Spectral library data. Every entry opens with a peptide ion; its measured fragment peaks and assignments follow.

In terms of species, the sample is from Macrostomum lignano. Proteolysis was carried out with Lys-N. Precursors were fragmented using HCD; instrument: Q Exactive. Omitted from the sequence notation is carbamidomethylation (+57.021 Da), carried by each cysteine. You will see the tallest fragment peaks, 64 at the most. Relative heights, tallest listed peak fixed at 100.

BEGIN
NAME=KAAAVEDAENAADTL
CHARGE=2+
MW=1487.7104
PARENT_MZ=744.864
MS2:
102.056, 25 = imm. E
110.072, 17
115.087, 12 = int(AA-CO)
120.081, 36
129.103, 95
130.050, 14
132.102, 29 = y1+
136.076, 27
143.082, 20 = int(AA)
155.118, 15
171.077, 14
178.054, 32
183.149, 13
185.129, 12
186.088, 21 = int(NA)
187.072, 15 = int(DA)
187.144, 25
189.087, 42 = int(DT-CO)
197.129, 10
199.072, 12 = int(DT-H2O)
200.140, 13 = b2+
201.087, 24 = int(AE)
210.026, 15
215.140, 38 = y2-H2O+
217.082, 93 = int(DT)
226.083, 10 = int(EN-H2O)
230.114, 10
233.150, 100 = y2+
243.134, 13
244.093, 14 = int(EN)
253.166, 24 = b3-H2O+
256.166, 11
258.109, 14 = int(AAD)
270.109, 11 = int(ADT-H2O)
271.177, 14 = b3+
272.124, 12
284.161, 15
288.119, 24 = int(ADT)
295.129, 12
300.156, 19 = int(AVE)
313.187, 10 = int(AAAV)
315.130, 12 = int(AEN)
330.166, 48 = y3-H2O+
342.215, 26 = b4+
371.193, 22 = int(AAVE)
372.152, 14 = int(NAAD)
385.208, 26
401.203, 15 = y4-H2O+
411.225, 11
413.287, 15 = a5+
441.283, 55 = b5+
456.283, 12
484.278, 19
500.241, 35 = b10++
535.760, 43 = b11++
570.327, 23 = b6+
631.379, 24
685.352, 28 = b7+
756.390, 30 = b8+
885.434, 53 = b9+
999.476, 33 = b10+
1070.513, 28 = b11+
1141.550, 23 = b12+
1256.578, 20 = b13+
END
Reliability: 99%

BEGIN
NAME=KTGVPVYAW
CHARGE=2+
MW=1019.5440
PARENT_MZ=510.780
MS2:
101.072, 3
102.056, 5
104.108, 7
110.072, 6
115.087, 3
116.071, 19
120.081, 19
129.103, 23
130.050, 2
130.065, 5
132.081, 3
132.102, 3
136.076, 42 = imm. Y
141.103, 3
143.118, 3
146.060, 9
155.082, 2
155.118, 2
159.077, 2
159.092, 20 = imm. W
164.094, 2
166.087, 3
169.134, 10
171.113, 2
178.054, 10
183.113, 2
183.150, 5
184.074, 9
186.124, 3
187.087, 3 = y1-H2O+
187.144, 4
188.071, 100
197.129, 15
201.124, 3
203.103, 3
205.098, 54 = y1+
207.113, 6
209.103, 2
213.124, 2 = b2-NH3+
215.140, 3
230.150, 2 = b2+
233.129, 4
235.108, 6
242.114, 3
276.135, 19 = y2+
326.207, 2
336.156, 3
358.246, 5 = a4+
360.192, 13 = int(PVY)
368.230, 2 = b4-H2O+
386.240, 11 = b4+
403.234, 2
431.230, 8 = int(PVYA)
444.059, 3
483.295, 3 = b5+
492.234, 2
554.368, 4 = a6+
582.362, 18 = b6+
620.341, 2
687.368, 4
717.429, 3 = a7+
745.426, 9 = b7+
788.467, 3 = a8+
816.463, 7 = b8+
END
Reliability: 99%